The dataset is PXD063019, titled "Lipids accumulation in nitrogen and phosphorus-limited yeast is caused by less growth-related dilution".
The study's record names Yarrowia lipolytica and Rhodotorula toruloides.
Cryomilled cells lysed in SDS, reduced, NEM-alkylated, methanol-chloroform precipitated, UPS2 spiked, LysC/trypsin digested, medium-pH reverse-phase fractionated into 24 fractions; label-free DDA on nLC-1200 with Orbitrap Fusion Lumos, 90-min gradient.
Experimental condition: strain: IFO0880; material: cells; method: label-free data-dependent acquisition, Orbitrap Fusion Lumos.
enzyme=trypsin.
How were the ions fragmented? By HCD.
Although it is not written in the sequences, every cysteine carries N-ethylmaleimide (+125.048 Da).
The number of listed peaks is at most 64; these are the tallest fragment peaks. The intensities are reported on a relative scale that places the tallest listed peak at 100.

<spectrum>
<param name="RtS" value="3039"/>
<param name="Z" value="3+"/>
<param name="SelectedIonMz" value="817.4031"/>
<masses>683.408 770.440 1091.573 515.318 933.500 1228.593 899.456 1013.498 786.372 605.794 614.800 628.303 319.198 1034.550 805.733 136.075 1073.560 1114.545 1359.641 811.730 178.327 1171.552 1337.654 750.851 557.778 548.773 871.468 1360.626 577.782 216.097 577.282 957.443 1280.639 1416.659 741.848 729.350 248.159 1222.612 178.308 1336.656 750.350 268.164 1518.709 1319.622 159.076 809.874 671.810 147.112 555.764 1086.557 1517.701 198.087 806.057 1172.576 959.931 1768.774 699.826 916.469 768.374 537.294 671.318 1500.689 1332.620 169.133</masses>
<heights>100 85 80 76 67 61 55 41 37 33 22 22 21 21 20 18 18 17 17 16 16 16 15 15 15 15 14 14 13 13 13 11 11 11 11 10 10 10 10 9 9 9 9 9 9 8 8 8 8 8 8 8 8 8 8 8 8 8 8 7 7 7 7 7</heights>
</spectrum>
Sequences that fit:
1. RIGEGDTGLNTGGMGTYSPAPVATK | near certain
Modified residues: none
Molecular formula: C103H168N30O37S
Mass error: -1.3 ppm
Intensity explained: 84%
Bond coverage: 16 of 24
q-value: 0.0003
Residues whose order the peaks leave open: R1-D6, P19-A20, P21-V22
Interpreted peaks: {"147.112": "y1", "248.159": "y2", "319.198": "y3", "515.318": "y5", "683.408": "y7", "770.440": "y8", "933.500": "y9", "1034.550": "y10", "1091.573": "y11", "1222.612": "y12", "1336.656": "y14", "628.303": "b6", "729.350": "b7", "786.372": "b8", "899.456": "b9", "1013.498": "b10", "1114.545": "b11", "557.778": "b11^2+", "1228.593": "b13", "614.800": "b13^2+", "1359.641": "b14", "1416.659": "b15", "1517.701": "b16", "916.469": "y9-17", "1073.560": "y11-18", "1319.622": "y14-17", "548.773": "b11-18^2+", "577.282": "b12-18^2+", "605.794": "b13-18^2+", "671.318": "b14-18^2+", "671.810": "b14-17^2+", "699.826": "b15-18^2+", "750.350": "b16-18^2+", "959.931": "b20-17^2+", "1086.557": "a11", "811.730": "prec-17^3+", "159.076": "internal TG", "198.087": "internal NT-18", "216.097": "internal NT", "268.164": "internal APV", "136.075": "Y immonium", "577.782": "b12-18^2+ M+1", "750.851": "b16-18^2+ M+1", "1337.654": "y14 M+1", "1518.709": "b16 M+1"}